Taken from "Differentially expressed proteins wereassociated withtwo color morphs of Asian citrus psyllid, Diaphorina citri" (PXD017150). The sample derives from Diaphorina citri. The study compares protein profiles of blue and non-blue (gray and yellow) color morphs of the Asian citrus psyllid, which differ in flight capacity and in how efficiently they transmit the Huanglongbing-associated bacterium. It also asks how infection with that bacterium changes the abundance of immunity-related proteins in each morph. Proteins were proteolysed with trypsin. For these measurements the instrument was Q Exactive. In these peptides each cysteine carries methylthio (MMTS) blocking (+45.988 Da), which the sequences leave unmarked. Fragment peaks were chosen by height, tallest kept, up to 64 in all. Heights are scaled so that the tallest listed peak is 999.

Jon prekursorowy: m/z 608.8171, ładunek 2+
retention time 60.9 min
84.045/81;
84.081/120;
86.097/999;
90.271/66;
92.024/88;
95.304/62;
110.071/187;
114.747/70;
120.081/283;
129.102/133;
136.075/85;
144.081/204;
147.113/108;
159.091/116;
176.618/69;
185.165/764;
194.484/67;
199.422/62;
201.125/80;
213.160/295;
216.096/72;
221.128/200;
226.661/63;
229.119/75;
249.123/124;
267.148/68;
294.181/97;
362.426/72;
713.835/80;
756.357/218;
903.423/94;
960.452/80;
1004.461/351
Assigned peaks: imm E-H2O 84.045; imm K-NH3 84.081; imm L/I 86.097; imm F 120.081; y1-H2O 129.102; y1 147.113; a2 185.165; int(VT) 201.125; b2 213.160; int(TF-CO) 221.128; int(TF) 249.123; y2 294.181; y6 756.357; y7 903.423
Peptide: LVTFFADEFK [confident]
PTMs: none
Chemical formula: C60H85N11O16
Theoretical neutral mass: 1215.6176 Da
Explained intensity: 65%
Bonds covered: 5 of 9
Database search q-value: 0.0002
Measured neutral mass: 1215.620 Da
Order not fixed by the main ion series: L1-V2, F5-E8